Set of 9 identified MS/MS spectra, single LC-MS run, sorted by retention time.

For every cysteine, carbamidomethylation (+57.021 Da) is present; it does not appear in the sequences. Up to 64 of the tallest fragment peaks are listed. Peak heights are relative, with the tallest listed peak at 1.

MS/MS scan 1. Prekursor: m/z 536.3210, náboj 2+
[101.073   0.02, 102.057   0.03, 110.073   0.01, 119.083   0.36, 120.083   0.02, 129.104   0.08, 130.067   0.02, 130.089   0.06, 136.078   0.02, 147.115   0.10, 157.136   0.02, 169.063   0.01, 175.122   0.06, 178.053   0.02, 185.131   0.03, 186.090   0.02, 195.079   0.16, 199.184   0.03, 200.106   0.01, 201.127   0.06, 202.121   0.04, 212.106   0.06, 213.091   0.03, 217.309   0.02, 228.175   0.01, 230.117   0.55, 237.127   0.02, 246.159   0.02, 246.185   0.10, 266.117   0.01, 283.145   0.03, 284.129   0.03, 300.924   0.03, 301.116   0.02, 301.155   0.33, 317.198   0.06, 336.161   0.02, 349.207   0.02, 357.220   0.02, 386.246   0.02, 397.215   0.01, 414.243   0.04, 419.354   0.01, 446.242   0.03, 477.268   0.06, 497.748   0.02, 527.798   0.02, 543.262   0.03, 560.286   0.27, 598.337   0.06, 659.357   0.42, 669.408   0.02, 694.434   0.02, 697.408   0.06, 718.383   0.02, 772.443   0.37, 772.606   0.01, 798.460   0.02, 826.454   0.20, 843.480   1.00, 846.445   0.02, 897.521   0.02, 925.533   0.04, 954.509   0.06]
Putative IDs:
1. RAAEGIVEVK - 90%
Calculated mass: 1070.6084 Da
Backbone bonds with an ion: 4 of 9
Protein's organism: Brochothrix thermosphacta
Assigned peaks:
[101.073   0.02 unknown, 102.057   0.03 imm E, 110.073   0.01 unknown, 119.083   0.36 unknown, 120.083   0.02 unknown, 129.104   0.08 y1-H2O+, 130.067   0.02 unknown, 130.089   0.06 y1-NH3+, 136.078   0.02 unknown, 147.115   0.10 y1+, 157.136   0.02 unknown, 169.063   0.01 unknown, 175.122   0.06 unknown, 178.053   0.02 unknown, 185.131   0.03 unknown, 186.090   0.02 unknown, 195.079   0.16 unknown, 199.184   0.03 unknown, 200.106   0.01 unknown, 201.127   0.06 unknown, 202.121   0.04 unknown, 212.106   0.06 unknown, 213.091   0.03 unknown, 217.309   0.02 unknown, 228.175   0.01 y2-H2O+, 230.117   0.55 unknown, 237.127   0.02 unknown, 246.159   0.02 unknown, 246.185   0.10 y2+, 266.117   0.01 unknown, 283.145   0.03 unknown, 284.129   0.03 unknown, 300.924   0.03 unknown, 301.116   0.02 unknown, 301.155   0.33 unknown, 317.198   0.06 unknown, 336.161   0.02 unknown, 349.207   0.02 b7++, 357.220   0.02 y3-H2O+, 386.246   0.02 unknown, 397.215   0.01 unknown, 414.243   0.04 unknown, 419.354   0.01 unknown, 446.242   0.03 unknown, 477.268   0.06 unknown, 497.748   0.02 unknown, 527.798   0.02 unknown, 543.262   0.03 unknown, 560.286   0.27 unknown, 598.337   0.06 b6+, 659.357   0.42 unknown, 669.408   0.02 unknown, 694.434   0.02 unknown, 697.408   0.06 b7+, 718.383   0.02 unknown, 772.443   0.37 unknown, 772.606   0.01 unknown, 798.460   0.02 a8+, 826.454   0.20 b8+, 843.480   1.00 unknown, 846.445   0.02 unknown, 897.521   0.02 y9-H2O+, 925.533   0.04 b9+, 954.509   0.06 unknown]
Probable second peptide in the scan: TQALVNEAAR/2 at m/z 536.80, with y1+ 175.122, b2+ 230.117, y2+ 246.159, b3+ 301.155, y3+ 317.198, b4+ 414.243, y4+ 446.242, y5+ 560.286, y6+ 659.357, y7+ 772.443, y8+ 843.480

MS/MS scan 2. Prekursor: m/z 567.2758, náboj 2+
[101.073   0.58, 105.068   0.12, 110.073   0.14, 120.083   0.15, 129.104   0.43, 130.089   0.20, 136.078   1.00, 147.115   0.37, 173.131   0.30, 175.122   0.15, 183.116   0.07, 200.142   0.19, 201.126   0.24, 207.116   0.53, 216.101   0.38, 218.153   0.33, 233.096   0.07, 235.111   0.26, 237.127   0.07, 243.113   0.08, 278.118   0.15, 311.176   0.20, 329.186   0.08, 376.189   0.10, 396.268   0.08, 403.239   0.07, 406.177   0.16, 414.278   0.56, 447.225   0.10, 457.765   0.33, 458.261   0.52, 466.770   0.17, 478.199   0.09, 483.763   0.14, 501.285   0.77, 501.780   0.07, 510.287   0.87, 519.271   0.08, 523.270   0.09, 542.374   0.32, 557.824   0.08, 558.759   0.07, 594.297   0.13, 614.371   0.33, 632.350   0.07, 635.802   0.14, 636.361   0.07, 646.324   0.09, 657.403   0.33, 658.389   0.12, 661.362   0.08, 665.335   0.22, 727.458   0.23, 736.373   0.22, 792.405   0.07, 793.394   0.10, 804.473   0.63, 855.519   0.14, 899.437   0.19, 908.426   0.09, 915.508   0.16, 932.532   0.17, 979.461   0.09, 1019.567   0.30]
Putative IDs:
1. AYYAAFANDK - 99%
Calculated mass: 1132.5189 Da
Backbone bonds with an ion: 7 of 9
Protein's organism: Brochothrix thermosphacta
Assigned peaks:
[101.073   0.58 unknown, 105.068   0.12 unknown, 110.073   0.14 unknown, 120.083   0.15 imm F, 129.104   0.43 y1-H2O+, 130.089   0.20 y1-NH3+, 136.078   1.00 imm Y, 147.115   0.37 y1+, 173.131   0.30 unknown, 175.122   0.15 unknown, 183.116   0.07 unknown, 200.142   0.19 unknown, 201.126   0.24 unknown, 207.116   0.53 a2+, 216.101   0.38 unknown, 218.153   0.33 unknown, 233.096   0.07 unknown, 235.111   0.26 b2+, 237.127   0.07 unknown, 243.113   0.08 unknown, 278.118   0.15 unknown, 311.176   0.20 unknown, 329.186   0.08 unknown, 376.189   0.10 y3+, 396.268   0.08 unknown, 403.239   0.07 unknown, 406.177   0.16 unknown, 414.278   0.56 unknown, 447.225   0.10 y4+, 457.765   0.33 unknown, 458.261   0.52 unknown, 466.770   0.17 unknown, 478.199   0.09 unknown, 483.763   0.14 unknown, 501.285   0.77 unknown, 501.780   0.07 unknown, 510.287   0.87 unknown, 519.271   0.08 unknown, 523.270   0.09 unknown, 542.374   0.32 unknown, 557.824   0.08 unknown, 558.759   0.07 prec-NH3++, 594.297   0.13 y5+, 614.371   0.33 unknown, 632.350   0.07 unknown, 635.802   0.14 unknown, 636.361   0.07 unknown, 646.324   0.09 unknown, 657.403   0.33 unknown, 658.389   0.12 unknown, 661.362   0.08 unknown, 665.335   0.22 y6+, 727.458   0.23 unknown, 736.373   0.22 y7+, 792.405   0.07 unknown, 793.394   0.10 unknown, 804.473   0.63 unknown, 855.519   0.14 unknown, 899.437   0.19 y8+, 908.426   0.09 unknown, 915.508   0.16 unknown, 932.532   0.17 unknown, 979.461   0.09 unknown, 1019.567   0.30 unknown]
Probable second peptide in the scan: YNQLLPTQR/2 at m/z 566.82, with y1+ 175.122, b2+ 278.118, b3+ 406.177, y4+ 501.285, y5+ 614.371, b5+ 632.350, y6+ 727.458, y7+ 855.519

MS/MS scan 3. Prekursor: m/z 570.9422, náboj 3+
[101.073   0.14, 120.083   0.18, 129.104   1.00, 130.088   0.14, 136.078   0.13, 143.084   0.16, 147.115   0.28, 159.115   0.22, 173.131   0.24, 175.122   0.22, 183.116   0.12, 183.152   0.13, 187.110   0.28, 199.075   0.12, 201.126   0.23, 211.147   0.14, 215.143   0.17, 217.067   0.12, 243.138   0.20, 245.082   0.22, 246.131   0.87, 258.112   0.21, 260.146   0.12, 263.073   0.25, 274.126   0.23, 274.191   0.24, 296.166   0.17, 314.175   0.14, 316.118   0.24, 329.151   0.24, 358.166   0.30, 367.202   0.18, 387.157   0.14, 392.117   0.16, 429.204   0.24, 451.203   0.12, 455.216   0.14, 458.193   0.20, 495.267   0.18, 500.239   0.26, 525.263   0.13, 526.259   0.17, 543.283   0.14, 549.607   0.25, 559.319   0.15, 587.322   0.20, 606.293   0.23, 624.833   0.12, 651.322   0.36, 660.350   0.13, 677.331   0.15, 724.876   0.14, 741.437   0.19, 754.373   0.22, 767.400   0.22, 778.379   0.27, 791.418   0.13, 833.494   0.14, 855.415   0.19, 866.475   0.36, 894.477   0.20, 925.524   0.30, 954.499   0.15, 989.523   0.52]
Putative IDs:
1. M[+15.9949]DEAMKPLQSLM[+15.9949]ER - 99%
Calculated mass: 1709.7787 Da
Backbone bonds with an ion: 8 of 13
Protein's organism: Brochothrix thermosphacta
Assigned peaks:
[101.073   0.14 imm Q, 120.083   0.18 unknown, 129.104   1.00 unknown, 130.088   0.14 unknown, 136.078   0.13 unknown, 143.084   0.16 unknown, 147.115   0.28 unknown, 159.115   0.22 unknown, 173.131   0.24 unknown, 175.122   0.22 y1+, 183.116   0.12 unknown, 183.152   0.13 unknown, 187.110   0.28 unknown, 199.075   0.12 b2-CH4SO+, 201.126   0.23 unknown, 211.147   0.14 unknown, 215.143   0.17 unknown, 217.067   0.12 unknown, 243.138   0.20 unknown, 245.082   0.22 unknown, 246.131   0.87 unknown, 258.112   0.21 unknown, 260.146   0.12 unknown, 263.073   0.25 b2+, 274.126   0.23 unknown, 274.191   0.24 unknown, 296.166   0.17 unknown, 314.175   0.14 unknown, 316.118   0.24 unknown, 329.151   0.24 unknown, 358.166   0.30 unknown, 367.202   0.18 unknown, 387.157   0.14 unknown, 392.117   0.16 b3+, 429.204   0.24 unknown, 451.203   0.12 y3+, 455.216   0.14 unknown, 458.193   0.20 unknown, 495.267   0.18 y8++, 500.239   0.26 unknown, 525.263   0.13 unknown, 526.259   0.17 unknown, 543.283   0.14 unknown, 549.607   0.25 prec-CH4SO+++, 559.319   0.15 y9++, 587.322   0.20 y5-CH4SO+, 606.293   0.23 unknown, 624.833   0.12 y10++, 651.322   0.36 y5+, 660.350   0.13 y11++, 677.331   0.15 unknown, 724.876   0.14 y12++, 741.437   0.19 unknown, 754.373   0.22 unknown, 767.400   0.22 unknown, 778.379   0.27 unknown, 791.418   0.13 unknown, 833.494   0.14 unknown, 855.415   0.19 unknown, 866.475   0.36 unknown, 894.477   0.20 unknown, 925.524   0.30 y8-CH4SO+, 954.499   0.15 unknown, 989.523   0.52 y8+]
Probable second peptide in the scan: LTHIPTGLVTASQSER/3 at m/z 570.65, with b2+ 215.143, y5+ 606.293, y6+ 677.331, y7+ 778.379, b8+ 833.494

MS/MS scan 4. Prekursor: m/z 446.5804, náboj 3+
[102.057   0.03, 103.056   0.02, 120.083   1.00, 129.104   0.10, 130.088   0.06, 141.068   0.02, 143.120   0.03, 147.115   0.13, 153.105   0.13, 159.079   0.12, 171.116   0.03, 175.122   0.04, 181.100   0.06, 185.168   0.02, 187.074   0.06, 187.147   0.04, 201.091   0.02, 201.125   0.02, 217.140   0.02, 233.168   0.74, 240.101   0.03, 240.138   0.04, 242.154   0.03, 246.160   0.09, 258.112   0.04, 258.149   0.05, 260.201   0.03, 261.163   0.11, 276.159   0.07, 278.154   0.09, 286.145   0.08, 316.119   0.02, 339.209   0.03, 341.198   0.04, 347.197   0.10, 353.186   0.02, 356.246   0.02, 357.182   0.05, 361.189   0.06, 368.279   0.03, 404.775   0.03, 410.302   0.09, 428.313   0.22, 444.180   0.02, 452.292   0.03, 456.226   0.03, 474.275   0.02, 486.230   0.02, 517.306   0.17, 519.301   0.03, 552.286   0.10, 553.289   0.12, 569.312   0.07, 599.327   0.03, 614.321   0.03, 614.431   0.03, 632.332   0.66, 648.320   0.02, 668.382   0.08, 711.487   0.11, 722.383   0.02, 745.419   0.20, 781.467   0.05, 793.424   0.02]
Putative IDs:
1. DAEQILVLDHGK - 90%
Calculated mass: 1336.6987 Da
Backbone bonds with an ion: 9 of 11
Protein's organism: Brochothrix thermosphacta
Assigned peaks:
[102.057   0.03 imm E, 103.056   0.02 unknown, 120.083   1.00 unknown, 129.104   0.10 y1-H2O+, 130.088   0.06 y1-NH3+, 141.068   0.02 unknown, 143.120   0.03 unknown, 147.115   0.13 y1+, 153.105   0.13 unknown, 159.079   0.12 a2+, 171.116   0.03 unknown, 175.122   0.04 unknown, 181.100   0.06 unknown, 185.168   0.02 unknown, 187.074   0.06 b2+, 187.147   0.04 unknown, 201.091   0.02 unknown, 201.125   0.02 unknown, 217.140   0.02 unknown, 233.168   0.74 unknown, 240.101   0.03 unknown, 240.138   0.04 unknown, 242.154   0.03 unknown, 246.160   0.09 unknown, 258.112   0.04 unknown, 258.149   0.05 unknown, 260.201   0.03 unknown, 261.163   0.11 unknown, 276.159   0.07 unknown, 278.154   0.09 unknown, 286.145   0.08 unknown, 316.119   0.02 b3+, 339.209   0.03 unknown, 341.198   0.04 y3+, 347.197   0.10 unknown, 353.186   0.02 unknown, 356.246   0.02 unknown, 357.182   0.05 unknown, 361.189   0.06 unknown, 368.279   0.03 unknown, 404.775   0.03 unknown, 410.302   0.09 unknown, 428.313   0.22 unknown, 444.180   0.02 b4+, 452.292   0.03 unknown, 456.226   0.03 y4+, 474.275   0.02 unknown, 486.230   0.02 unknown, 517.306   0.17 unknown, 519.301   0.03 unknown, 552.286   0.10 y5-NH3+, 553.289   0.12 unknown, 569.312   0.07 y5+, 599.327   0.03 unknown, 614.321   0.03 unknown, 614.431   0.03 unknown, 632.332   0.66 unknown, 648.320   0.02 unknown, 668.382   0.08 y6+, 711.487   0.11 unknown, 722.383   0.02 unknown, 745.419   0.20 unknown, 781.467   0.05 y7+, 793.424   0.02 unknown]

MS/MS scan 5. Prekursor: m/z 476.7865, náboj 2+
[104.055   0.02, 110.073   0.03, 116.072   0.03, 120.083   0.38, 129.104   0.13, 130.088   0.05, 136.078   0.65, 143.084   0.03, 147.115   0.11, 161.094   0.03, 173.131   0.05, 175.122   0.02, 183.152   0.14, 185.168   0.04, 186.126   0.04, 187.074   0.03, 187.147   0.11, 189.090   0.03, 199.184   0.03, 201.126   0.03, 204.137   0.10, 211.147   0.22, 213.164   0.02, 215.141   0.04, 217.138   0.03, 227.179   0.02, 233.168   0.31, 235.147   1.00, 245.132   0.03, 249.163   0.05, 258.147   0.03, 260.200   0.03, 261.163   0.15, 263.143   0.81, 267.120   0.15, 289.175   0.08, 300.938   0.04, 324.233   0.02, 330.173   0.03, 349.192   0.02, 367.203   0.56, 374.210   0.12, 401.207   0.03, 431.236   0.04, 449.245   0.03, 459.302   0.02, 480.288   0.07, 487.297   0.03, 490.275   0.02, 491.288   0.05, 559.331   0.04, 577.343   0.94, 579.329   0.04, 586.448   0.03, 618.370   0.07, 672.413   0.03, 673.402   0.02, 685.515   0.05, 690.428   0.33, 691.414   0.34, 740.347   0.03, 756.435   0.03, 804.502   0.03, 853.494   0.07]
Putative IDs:
1. VYIPIYGK - 99%
Calculated mass: 951.5430 Da
Backbone bonds with an ion: 7 of 7
Protein's organism: Brochothrix thermosphacta
Assigned peaks:
[104.055   0.02 unknown, 110.073   0.03 unknown, 116.072   0.03 unknown, 120.083   0.38 unknown, 129.104   0.13 y1-H2O+, 130.088   0.05 y1-NH3+, 136.078   0.65 imm Y, 143.084   0.03 unknown, 147.115   0.11 y1+, 161.094   0.03 unknown, 173.131   0.05 unknown, 175.122   0.02 unknown, 183.152   0.14 internal IP-CO, 185.168   0.04 unknown, 186.126   0.04 y2-H2O+, 187.074   0.03 unknown, 187.147   0.11 unknown, 189.090   0.03 unknown, 199.184   0.03 unknown, 201.126   0.03 unknown, 204.137   0.10 y2+, 211.147   0.22 internal IP, 213.164   0.02 unknown, 215.141   0.04 unknown, 217.138   0.03 unknown, 227.179   0.02 unknown, 233.168   0.31 unknown, 235.147   1.00 a2+, 245.132   0.03 b2-H2O+, 249.163   0.05 unknown, 258.147   0.03 unknown, 260.200   0.03 unknown, 261.163   0.15 unknown, 263.143   0.81 b2+, 267.120   0.15 unknown, 289.175   0.08 y5++, 300.938   0.04 unknown, 324.233   0.02 internal IPI, 330.173   0.03 unknown, 349.192   0.02 y3-H2O+, 367.203   0.56 y3+, 374.210   0.12 internal YIP, 401.207   0.03 unknown, 431.236   0.04 internal PIYG, 449.245   0.03 unknown, 459.302   0.02 unknown, 480.288   0.07 y4+, 487.297   0.03 internal YIPI, 490.275   0.02 unknown, 491.288   0.05 unknown, 559.331   0.04 unknown, 577.343   0.94 y5+, 579.329   0.04 unknown, 586.448   0.03 unknown, 618.370   0.07 unknown, 672.413   0.03 unknown, 673.402   0.02 y6-NH3+, 685.515   0.05 unknown, 690.428   0.33 y6+, 691.414   0.34 unknown, 740.347   0.03 unknown, 756.435   0.03 unknown, 804.502   0.03 unknown, 853.494   0.07 y7+]

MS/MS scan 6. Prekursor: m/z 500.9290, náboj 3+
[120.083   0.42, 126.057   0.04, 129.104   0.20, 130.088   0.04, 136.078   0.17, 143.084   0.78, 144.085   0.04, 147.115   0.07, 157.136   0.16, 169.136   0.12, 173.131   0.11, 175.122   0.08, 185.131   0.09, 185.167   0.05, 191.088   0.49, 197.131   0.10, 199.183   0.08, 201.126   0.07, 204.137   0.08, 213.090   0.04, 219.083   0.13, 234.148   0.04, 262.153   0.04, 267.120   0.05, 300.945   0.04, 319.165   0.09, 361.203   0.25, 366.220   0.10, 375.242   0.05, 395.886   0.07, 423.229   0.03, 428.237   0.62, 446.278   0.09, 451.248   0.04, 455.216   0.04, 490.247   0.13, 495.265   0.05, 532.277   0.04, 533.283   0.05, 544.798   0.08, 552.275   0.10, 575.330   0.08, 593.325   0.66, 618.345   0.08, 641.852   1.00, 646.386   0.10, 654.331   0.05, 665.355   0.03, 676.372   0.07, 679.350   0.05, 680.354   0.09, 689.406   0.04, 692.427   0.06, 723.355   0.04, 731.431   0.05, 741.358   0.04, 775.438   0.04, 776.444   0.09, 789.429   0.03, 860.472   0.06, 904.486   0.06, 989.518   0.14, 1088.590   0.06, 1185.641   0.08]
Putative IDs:
1. SMPPVEELKEWR - 99%
Calculated mass: 1499.7442 Da
Backbone bonds with an ion: 10 of 11
Protein's organism: Brochothrix thermosphacta
Assigned peaks:
[120.083   0.42 unknown, 126.057   0.04 unknown, 129.104   0.20 unknown, 130.088   0.04 unknown, 136.078   0.17 unknown, 143.084   0.78 unknown, 144.085   0.04 unknown, 147.115   0.07 unknown, 157.136   0.16 unknown, 169.136   0.12 internal PV-CO, 173.131   0.11 unknown, 175.122   0.08 y1+, 185.131   0.09 unknown, 185.167   0.05 unknown, 191.088   0.49 a2+, 197.131   0.10 internal PV, 199.183   0.08 unknown, 201.126   0.07 unknown, 204.137   0.08 unknown, 213.090   0.04 unknown, 219.083   0.13 b2+, 234.148   0.04 unknown, 262.153   0.04 unknown, 267.120   0.05 unknown, 300.945   0.04 unknown, 319.165   0.09 unknown, 361.203   0.25 y2+, 366.220   0.10 y5++, 375.242   0.05 unknown, 395.886   0.07 y9+++, 423.229   0.03 internal PPVE, 428.237   0.62 y10+++, 446.278   0.09 unknown, 451.248   0.04 unknown, 455.216   0.04 internal PVEE, 490.247   0.13 y3+, 495.265   0.05 y7++, 532.277   0.04 unknown, 533.283   0.05 unknown, 544.798   0.08 y8++, 552.275   0.10 internal PPVEE, 575.330   0.08 unknown, 593.325   0.66 y9++, 618.345   0.08 y4+, 641.852   1.00 y10++, 646.386   0.10 unknown, 654.331   0.05 unknown, 665.355   0.03 internal PPVEEL, 676.372   0.07 unknown, 679.350   0.05 unknown, 680.354   0.09 unknown, 689.406   0.04 unknown, 692.427   0.06 unknown, 723.355   0.04 unknown, 731.431   0.05 y5+, 741.358   0.04 unknown, 775.438   0.04 unknown, 776.444   0.09 unknown, 789.429   0.03 unknown, 860.472   0.06 y6+, 904.486   0.06 unknown, 989.518   0.14 y7+, 1088.590   0.06 y8+, 1185.641   0.08 y9+]

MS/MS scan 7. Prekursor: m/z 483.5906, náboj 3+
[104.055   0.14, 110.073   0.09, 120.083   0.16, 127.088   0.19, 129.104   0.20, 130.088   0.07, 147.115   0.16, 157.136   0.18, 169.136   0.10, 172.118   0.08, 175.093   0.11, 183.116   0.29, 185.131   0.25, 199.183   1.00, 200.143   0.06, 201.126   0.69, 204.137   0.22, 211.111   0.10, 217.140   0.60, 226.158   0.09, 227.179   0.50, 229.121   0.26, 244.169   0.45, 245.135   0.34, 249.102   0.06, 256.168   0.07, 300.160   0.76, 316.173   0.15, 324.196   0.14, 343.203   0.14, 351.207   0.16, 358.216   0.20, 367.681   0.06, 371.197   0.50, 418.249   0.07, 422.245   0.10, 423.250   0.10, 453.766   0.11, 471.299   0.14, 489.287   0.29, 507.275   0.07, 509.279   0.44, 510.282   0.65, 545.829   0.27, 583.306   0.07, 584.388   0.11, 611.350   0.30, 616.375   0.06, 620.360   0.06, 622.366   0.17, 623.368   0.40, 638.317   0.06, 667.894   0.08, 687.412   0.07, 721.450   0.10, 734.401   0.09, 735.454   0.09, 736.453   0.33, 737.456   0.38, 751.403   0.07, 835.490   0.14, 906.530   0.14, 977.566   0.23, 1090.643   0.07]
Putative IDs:
1. AMQHFFALENLK - 90%
Calculated mass: 1447.7282 Da
Backbone bonds with an ion: 3 of 11
Protein's organism: Brochothrix thermosphacta
Assigned peaks:
[104.055   0.14 imm M, 110.073   0.09 imm H, 120.083   0.16 imm F, 127.088   0.19 unknown, 129.104   0.20 unknown, 130.088   0.07 y1-NH3+, 147.115   0.16 y1+, 157.136   0.18 unknown, 169.136   0.10 unknown, 172.118   0.08 unknown, 175.093   0.11 a2+, 183.116   0.29 unknown, 185.131   0.25 unknown, 199.183   1.00 unknown, 200.143   0.06 unknown, 201.126   0.69 unknown, 204.137   0.22 unknown, 211.111   0.10 unknown, 217.140   0.60 unknown, 226.158   0.09 unknown, 227.179   0.50 unknown, 229.121   0.26 unknown, 244.169   0.45 unknown, 245.135   0.34 unknown, 249.102   0.06 unknown, 256.168   0.07 unknown, 300.160   0.76 unknown, 316.173   0.15 unknown, 324.196   0.14 unknown, 343.203   0.14 unknown, 351.207   0.16 unknown, 358.216   0.20 unknown, 367.681   0.06 unknown, 371.197   0.50 unknown, 418.249   0.07 unknown, 422.245   0.10 unknown, 423.250   0.10 unknown, 453.766   0.11 unknown, 471.299   0.14 unknown, 489.287   0.29 unknown, 507.275   0.07 unknown, 509.279   0.44 unknown, 510.282   0.65 unknown, 545.829   0.27 unknown, 583.306   0.07 unknown, 584.388   0.11 unknown, 611.350   0.30 unknown, 616.375   0.06 y5+, 620.360   0.06 unknown, 622.366   0.17 unknown, 623.368   0.40 unknown, 638.317   0.06 unknown, 667.894   0.08 unknown, 687.412   0.07 y6+, 721.450   0.10 unknown, 734.401   0.09 unknown, 735.454   0.09 unknown, 736.453   0.33 unknown, 737.456   0.38 unknown, 751.403   0.07 unknown, 835.490   0.14 unknown, 906.530   0.14 unknown, 977.566   0.23 unknown, 1090.643   0.07 unknown]
Probable second peptide in the scan: ILMLAANHILNPK/3 at m/z 483.29, with b3+ 358.216, b4+ 471.299, b9+ 977.566, b10+ 1090.643

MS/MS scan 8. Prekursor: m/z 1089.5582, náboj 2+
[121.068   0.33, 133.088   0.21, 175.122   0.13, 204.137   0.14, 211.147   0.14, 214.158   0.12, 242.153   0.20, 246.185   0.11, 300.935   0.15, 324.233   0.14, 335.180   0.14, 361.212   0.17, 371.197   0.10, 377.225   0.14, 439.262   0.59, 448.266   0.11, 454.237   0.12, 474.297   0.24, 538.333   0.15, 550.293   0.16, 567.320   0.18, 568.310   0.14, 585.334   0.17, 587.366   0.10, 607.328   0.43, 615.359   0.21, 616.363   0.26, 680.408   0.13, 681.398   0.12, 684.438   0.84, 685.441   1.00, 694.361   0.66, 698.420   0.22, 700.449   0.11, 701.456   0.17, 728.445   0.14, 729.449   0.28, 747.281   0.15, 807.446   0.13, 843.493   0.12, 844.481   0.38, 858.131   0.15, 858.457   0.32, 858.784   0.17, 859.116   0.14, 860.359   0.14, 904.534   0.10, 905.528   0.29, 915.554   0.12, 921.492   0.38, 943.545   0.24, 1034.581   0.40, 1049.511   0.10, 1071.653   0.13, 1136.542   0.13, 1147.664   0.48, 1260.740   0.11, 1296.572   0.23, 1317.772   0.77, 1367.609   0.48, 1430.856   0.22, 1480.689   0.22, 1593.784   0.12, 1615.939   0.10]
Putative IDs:
1. QIETLLIACSGDEATQLMGK - 99%
Calculated mass: 2177.0708 Da
Backbone bonds with an ion: 11 of 19
Protein's organism: Brochothrix thermosphacta
Assigned peaks:
[121.068   0.33 unknown, 133.088   0.21 unknown, 175.122   0.13 unknown, 204.137   0.14 y2+, 211.147   0.14 unknown, 214.158   0.12 a2+, 242.153   0.20 b2+, 246.185   0.11 unknown, 300.935   0.15 unknown, 324.233   0.14 unknown, 335.180   0.14 y3+, 361.212   0.17 unknown, 371.197   0.10 b3+, 377.225   0.14 unknown, 439.262   0.59 unknown, 448.266   0.11 y4+, 454.237   0.12 b4-H2O+, 474.297   0.24 unknown, 538.333   0.15 unknown, 550.293   0.16 unknown, 567.320   0.18 b5-H2O+, 568.310   0.14 b5-NH3+, 585.334   0.17 b5+, 587.366   0.10 unknown, 607.328   0.43 unknown, 615.359   0.21 unknown, 616.363   0.26 unknown, 680.408   0.13 b6-H2O+, 681.398   0.12 b6-NH3+, 684.438   0.84 unknown, 685.441   1.00 unknown, 694.361   0.66 unknown, 698.420   0.22 b6+, 700.449   0.11 unknown, 701.456   0.17 unknown, 728.445   0.14 unknown, 729.449   0.28 unknown, 747.281   0.15 unknown, 807.446   0.13 unknown, 843.493   0.12 unknown, 844.481   0.38 unknown, 858.131   0.15 unknown, 858.457   0.32 unknown, 858.784   0.17 unknown, 859.116   0.14 unknown, 860.359   0.14 unknown, 904.534   0.10 unknown, 905.528   0.29 unknown, 915.554   0.12 unknown, 921.492   0.38 unknown, 943.545   0.24 unknown, 1034.581   0.40 unknown, 1049.511   0.10 y10+, 1071.653   0.13 unknown, 1136.542   0.13 y11+, 1147.664   0.48 unknown, 1260.740   0.11 unknown, 1296.572   0.23 y12+, 1317.772   0.77 unknown, 1367.609   0.48 y13+, 1430.856   0.22 unknown, 1480.689   0.22 y14+, 1593.784   0.12 y15+, 1615.939   0.10 unknown]

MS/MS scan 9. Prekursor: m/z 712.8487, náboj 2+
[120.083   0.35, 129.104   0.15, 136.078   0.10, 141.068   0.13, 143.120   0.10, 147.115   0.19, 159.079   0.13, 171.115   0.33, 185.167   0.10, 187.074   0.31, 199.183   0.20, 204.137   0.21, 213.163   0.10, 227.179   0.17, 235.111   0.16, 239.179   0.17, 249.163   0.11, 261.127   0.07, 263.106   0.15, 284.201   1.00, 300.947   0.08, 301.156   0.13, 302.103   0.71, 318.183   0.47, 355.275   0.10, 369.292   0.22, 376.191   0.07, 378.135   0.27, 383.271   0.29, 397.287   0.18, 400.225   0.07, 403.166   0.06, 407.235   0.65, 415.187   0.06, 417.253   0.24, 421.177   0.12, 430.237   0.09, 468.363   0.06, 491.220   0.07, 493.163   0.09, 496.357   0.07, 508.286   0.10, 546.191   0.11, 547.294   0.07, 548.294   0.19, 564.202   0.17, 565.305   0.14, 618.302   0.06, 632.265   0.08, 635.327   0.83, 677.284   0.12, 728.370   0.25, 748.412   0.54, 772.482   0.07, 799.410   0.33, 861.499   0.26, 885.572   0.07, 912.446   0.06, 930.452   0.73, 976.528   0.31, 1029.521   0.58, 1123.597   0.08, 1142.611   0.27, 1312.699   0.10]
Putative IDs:
1. ADDFDLISMVNGK - 99%
Calculated mass: 1423.6653 Da
Backbone bonds with an ion: 11 of 12
Protein's organism: Brochothrix thermosphacta
Assigned peaks:
[120.083   0.35 imm F, 129.104   0.15 y1-H2O+, 136.078   0.10 unknown, 141.068   0.13 unknown, 143.120   0.10 unknown, 147.115   0.19 y1+, 159.079   0.13 a2+, 171.115   0.33 unknown, 185.167   0.10 unknown, 187.074   0.31 b2+, 199.183   0.20 unknown, 204.137   0.21 y2+, 213.163   0.10 unknown, 227.179   0.17 unknown, 235.111   0.16 unknown, 239.179   0.17 unknown, 249.163   0.11 unknown, 261.127   0.07 unknown, 263.106   0.15 unknown, 284.201   1.00 unknown, 300.947   0.08 unknown, 301.156   0.13 y3-NH3+, 302.103   0.71 b3+, 318.183   0.47 y3+, 355.275   0.10 unknown, 369.292   0.22 unknown, 376.191   0.07 internal FDL, 378.135   0.27 internal DDF, 383.271   0.29 unknown, 397.287   0.18 unknown, 400.225   0.07 y4-NH3+, 403.166   0.06 unknown, 407.235   0.65 unknown, 415.187   0.06 unknown, 417.253   0.24 y4+, 421.177   0.12 unknown, 430.237   0.09 unknown, 468.363   0.06 unknown, 491.220   0.07 internal DFDL, 493.163   0.09 internal DDFD, 496.357   0.07 unknown, 508.286   0.10 unknown, 546.191   0.11 b5-H2O+, 547.294   0.07 unknown, 548.294   0.19 y5+, 564.202   0.17 b5+, 565.305   0.14 unknown, 618.302   0.06 y6-NH3+, 632.265   0.08 unknown, 635.327   0.83 y6+, 677.284   0.12 b6+, 728.370   0.25 unknown, 748.412   0.54 y7+, 772.482   0.07 unknown, 799.410   0.33 unknown, 861.499   0.26 y8+, 885.572   0.07 unknown, 912.446   0.06 unknown, 930.452   0.73 unknown, 976.528   0.31 y9+, 1029.521   0.58 unknown, 1123.597   0.08 y10+, 1142.611   0.27 unknown, 1312.699   0.10 unknown]

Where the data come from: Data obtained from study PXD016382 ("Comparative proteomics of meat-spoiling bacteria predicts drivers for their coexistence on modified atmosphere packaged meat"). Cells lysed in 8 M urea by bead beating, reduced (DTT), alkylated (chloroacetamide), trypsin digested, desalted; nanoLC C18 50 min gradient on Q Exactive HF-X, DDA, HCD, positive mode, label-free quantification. Conditions of this sample: material: bacterial cells; medium: meat simulation medium; time: exponential growth phase. The proteins were cleaved with trypsin. Which instrument and fragmentation? Q Exactive HF-X and HCD.